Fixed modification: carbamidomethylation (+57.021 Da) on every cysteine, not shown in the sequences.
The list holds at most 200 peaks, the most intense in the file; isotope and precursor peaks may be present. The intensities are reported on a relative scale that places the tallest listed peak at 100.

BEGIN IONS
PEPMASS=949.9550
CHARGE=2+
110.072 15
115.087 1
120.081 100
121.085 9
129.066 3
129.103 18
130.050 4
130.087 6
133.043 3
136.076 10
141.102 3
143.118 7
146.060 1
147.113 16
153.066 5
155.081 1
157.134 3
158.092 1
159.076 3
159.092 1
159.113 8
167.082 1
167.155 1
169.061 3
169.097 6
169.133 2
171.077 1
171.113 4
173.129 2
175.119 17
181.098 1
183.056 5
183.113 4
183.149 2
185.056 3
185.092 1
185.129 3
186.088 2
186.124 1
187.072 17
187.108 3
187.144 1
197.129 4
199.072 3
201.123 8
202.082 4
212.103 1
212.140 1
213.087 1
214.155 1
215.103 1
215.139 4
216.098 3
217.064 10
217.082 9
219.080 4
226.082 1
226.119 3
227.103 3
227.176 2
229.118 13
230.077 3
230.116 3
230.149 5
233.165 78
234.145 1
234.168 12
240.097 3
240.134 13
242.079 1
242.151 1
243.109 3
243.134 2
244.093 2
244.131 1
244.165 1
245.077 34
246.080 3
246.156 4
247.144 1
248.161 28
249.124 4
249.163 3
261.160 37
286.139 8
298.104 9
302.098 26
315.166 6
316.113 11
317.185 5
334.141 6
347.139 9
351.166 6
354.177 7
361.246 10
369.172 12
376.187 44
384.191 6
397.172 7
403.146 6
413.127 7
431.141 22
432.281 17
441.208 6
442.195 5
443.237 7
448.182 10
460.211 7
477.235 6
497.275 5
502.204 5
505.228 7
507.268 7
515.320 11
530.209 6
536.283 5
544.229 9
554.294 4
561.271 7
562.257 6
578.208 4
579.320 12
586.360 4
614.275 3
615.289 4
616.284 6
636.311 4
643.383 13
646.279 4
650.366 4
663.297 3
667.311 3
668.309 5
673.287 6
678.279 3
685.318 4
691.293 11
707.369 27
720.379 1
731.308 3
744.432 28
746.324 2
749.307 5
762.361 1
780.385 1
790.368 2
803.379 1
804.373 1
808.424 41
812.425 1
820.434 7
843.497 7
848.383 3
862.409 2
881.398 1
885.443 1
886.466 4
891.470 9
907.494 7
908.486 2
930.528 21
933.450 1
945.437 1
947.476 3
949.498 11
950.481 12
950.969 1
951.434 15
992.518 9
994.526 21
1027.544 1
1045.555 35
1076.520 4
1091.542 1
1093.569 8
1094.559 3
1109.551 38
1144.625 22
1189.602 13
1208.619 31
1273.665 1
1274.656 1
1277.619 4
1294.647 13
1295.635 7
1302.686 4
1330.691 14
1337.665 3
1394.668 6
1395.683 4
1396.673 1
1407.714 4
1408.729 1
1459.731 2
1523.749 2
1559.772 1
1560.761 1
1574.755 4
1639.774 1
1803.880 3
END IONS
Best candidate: FLDEGEVDSVTGAM(ox)AITK
Reliability: 99%
Error: -1.3 ppm
Explained intensity: 62%
Bonds covered: 15 of 17
Observed mass: 1897.895 Da
What each peak is: 147.113 = y1; 248.161 = y2; 361.246 = y3; 432.281 = y4; 579.320 = y5; 707.369 = y7; 808.424 = y8; 907.494 = y9; 994.526 = y10; 1109.551 = y11; 1208.619 = y12; 1337.665 = y13; 762.361 = y15++; 261.160 = b2; 376.187 = b3; 505.228 = b4; 562.257 = b5; 691.293 = b6; 790.368 = b7; 129.103 = y1-H2O; 130.087 = y1-NH3; 230.149 = y2-H2O; 515.320 = y5-CH4SO; 586.360 = y6-CH4SO; 843.497 = y9-CH4SO; 930.528 = y10-CH4SO; 1045.555 = y11-CH4SO; 1091.542 = y11-H2O; 1144.625 = y12-CH4SO; 1273.665 = y13-CH4SO; 1330.691 = y14-CH4SO; 1459.731 = y15-CH4SO; 1574.755 = y16-CH4SO; 673.287 = b6-H2O; 233.165 = a2; 477.235 = a4; 663.297 = a6; 129.066 = internal GA; 157.134 = internal AI-CO; 159.076 = internal TG; 159.113 = internal SV-CO; 169.061 = internal EG-H2O; 169.097 = internal SV-H2O; 173.129 = internal VT-CO; 183.113 = internal VT-H2O; 185.129 = internal AI; 187.072 = internal EG; 187.108 = internal SV; 187.144 = internal IT-CO; 197.129 = internal IT-H2O; 201.123 = internal VT; 212.103 = internal TGA-H2O; 215.103 = internal VD; 215.139 = internal IT; 217.082 = internal DE-CO; 219.080 = internal AM(ox); 229.118 = internal LD; 230.116 = internal TGA; 245.077 = internal DE; 286.139 = internal GEV; 298.104 = internal EGE-H2O; 302.098 = internal DEG; 316.113 = internal EGE; 347.139 = internal GAM(ox)A; 431.141 = internal DEGE; 120.081 = imm(F); 121.085 = imm(F) M+1; 234.168 = a2 M+1; 246.080 = internal DE M+1; 249.163 = y2 M+1

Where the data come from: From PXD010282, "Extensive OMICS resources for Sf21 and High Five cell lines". The study covers Spodoptera frugiperda and Trichoplusia ni. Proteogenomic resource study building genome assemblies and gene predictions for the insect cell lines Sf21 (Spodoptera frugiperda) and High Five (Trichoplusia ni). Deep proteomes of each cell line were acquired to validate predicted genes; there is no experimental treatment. The digestion used trypsin. Multiply charged fragments may be listed at their singly charged m/z, since the data were charge-deconvoluted.